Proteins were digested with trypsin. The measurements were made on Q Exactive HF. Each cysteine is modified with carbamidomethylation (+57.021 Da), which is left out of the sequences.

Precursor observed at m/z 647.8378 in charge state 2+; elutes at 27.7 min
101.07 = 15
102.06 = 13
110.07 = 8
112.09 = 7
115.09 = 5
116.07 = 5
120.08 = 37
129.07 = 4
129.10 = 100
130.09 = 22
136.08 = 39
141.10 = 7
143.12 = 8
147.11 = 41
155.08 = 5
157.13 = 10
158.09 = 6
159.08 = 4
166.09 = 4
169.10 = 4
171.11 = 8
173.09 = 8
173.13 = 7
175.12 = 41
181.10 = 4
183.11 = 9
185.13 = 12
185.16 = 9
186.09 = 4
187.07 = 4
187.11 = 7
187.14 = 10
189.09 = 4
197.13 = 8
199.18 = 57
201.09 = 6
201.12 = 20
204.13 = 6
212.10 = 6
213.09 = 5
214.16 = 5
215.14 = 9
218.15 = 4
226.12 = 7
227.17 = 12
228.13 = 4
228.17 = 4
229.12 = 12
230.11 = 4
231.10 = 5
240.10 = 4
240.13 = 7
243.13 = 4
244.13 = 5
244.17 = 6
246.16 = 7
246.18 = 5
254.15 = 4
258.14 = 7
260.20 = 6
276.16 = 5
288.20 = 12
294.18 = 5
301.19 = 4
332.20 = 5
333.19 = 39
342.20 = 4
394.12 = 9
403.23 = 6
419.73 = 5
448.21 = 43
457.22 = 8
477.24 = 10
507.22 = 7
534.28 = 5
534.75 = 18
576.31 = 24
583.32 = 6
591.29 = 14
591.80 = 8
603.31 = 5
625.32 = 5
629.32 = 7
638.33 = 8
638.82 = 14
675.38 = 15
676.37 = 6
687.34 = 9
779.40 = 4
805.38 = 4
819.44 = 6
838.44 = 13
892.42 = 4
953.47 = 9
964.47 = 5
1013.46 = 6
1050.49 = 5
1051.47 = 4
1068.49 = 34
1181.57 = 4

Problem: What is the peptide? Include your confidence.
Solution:
1. LIN(deam)DYVKN(deam)GTR (0.99)

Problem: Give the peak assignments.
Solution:
m/z 112.09: immonium R-17
m/z 136.08: immonium Y
m/z 158.09: y1-17
m/z 175.12: y1
m/z 199.18: a2
m/z 227.17: b2
m/z 276.16: y2
m/z 333.19: y3
m/z 342.20: b3
m/z 394.12: internal N(deam)DY
m/z 419.73: y7^2
m/z 448.21: y4
m/z 457.22: b4
m/z 477.24: y8^2
m/z 534.75: y9^2
m/z 576.31: y5
m/z 591.29: y10^2
m/z 638.82: precursor-18^2
m/z 675.38: y6
m/z 838.44: y7
m/z 953.47: y8
m/z 1050.49: y9-18
m/z 1051.47: y9-17
m/z 1068.49: y9
m/z 1181.57: y10

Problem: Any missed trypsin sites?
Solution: 1 skipped, after K7.

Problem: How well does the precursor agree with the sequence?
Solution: Since the calculated m/z is 647.8355, the error works out to +3.5 ppm.